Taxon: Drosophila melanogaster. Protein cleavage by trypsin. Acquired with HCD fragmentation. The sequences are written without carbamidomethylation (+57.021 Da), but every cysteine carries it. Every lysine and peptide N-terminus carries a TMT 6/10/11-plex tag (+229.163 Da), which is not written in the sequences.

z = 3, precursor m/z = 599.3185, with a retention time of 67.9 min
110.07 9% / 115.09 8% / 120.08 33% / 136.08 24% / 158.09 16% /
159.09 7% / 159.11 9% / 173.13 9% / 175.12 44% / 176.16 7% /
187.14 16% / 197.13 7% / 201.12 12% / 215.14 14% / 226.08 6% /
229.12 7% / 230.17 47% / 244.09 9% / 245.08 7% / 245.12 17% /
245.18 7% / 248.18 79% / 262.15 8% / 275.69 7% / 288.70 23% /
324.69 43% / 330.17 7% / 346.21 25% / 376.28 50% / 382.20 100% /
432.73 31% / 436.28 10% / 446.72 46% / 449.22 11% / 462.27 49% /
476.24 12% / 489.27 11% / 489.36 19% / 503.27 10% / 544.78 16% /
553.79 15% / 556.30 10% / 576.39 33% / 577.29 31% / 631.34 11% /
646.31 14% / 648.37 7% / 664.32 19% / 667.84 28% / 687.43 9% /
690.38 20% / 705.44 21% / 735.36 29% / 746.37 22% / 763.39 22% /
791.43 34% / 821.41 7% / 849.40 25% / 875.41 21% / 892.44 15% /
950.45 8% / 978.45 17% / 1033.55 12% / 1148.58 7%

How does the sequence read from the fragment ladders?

The precursor appears at m/z 599.3185 with charge 3+; its neutral mass is 1794.934 Da.

Beginning at water plus a proton (19.018), read the y ions from the C-terminus:
y1 175.12: +156.10 = R
y2 262.15: +87.03 = S
y4 462.27: +200.12 = a gap consistent with L/I + S, or T + V
y5 577.29: +115.02 = D
y6 690.38: +113.09 = L/I
y7 791.43: +101.05 = T
y9 1033.55: +242.12 = a gap consistent with E + L/I, or N + Q
y10 1148.58: +115.03 = D
Gap from the last y ion to MH+: 647.36 = residues left unassigned

Stepping through the b ions from the N-terminus, beginning from a proton (1.007):
b? 648.37: +647.36 = residues left unassigned
b? 763.39: +115.02 = D
b? 892.44: +129.05 = E

From b 892.44, y 791.43 and the neutral mass: 113.08 = L/I

So far the sequence reads [gap 647.36]DELTLD[gap 200.12]SR, with masses in place of the unread parts. I and L are not distinguished.

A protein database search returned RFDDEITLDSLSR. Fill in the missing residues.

[+229.1629]-RFD accounts for the 647.36 gap (calc. 647.359).
SL accounts for the 200.12 gap (calc. 200.116).
Whole peptide: calculated 1794.931 Da, measured 1794.934.

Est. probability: 99%
Peak annotations: 175.12 is y1, 262.15 is y2, 462.27 is y4, 577.29 is y5, 690.38 is y6, 791.43 is y7, 1033.55 is y9, 1148.58 is y10, 648.37 is b3, 324.69 is b3++, 763.39 is b4, 382.20 is b4++, 892.44 is b5, 446.72 is b5++, 503.27 is b6++, 553.79 is b7++, 667.84 is b9++, 158.09 is y1-NH3, 245.12 is y2-NH3, 631.34 is b3-NH3, 746.37 is b4-NH3, 875.41 is b5-NH3, 544.78 is b7-H2O++, 173.13 is internal-SL-CO, 187.14 is internal-IT-CO, 197.13 is internal-IT-H2O, 201.12 is internal-SL, 215.14 is internal-IT, 229.12 is internal-LD, 245.08 is internal-DE, 330.17 is internal-TLD, 120.08 is immonium F, 230.17 is cleaved tag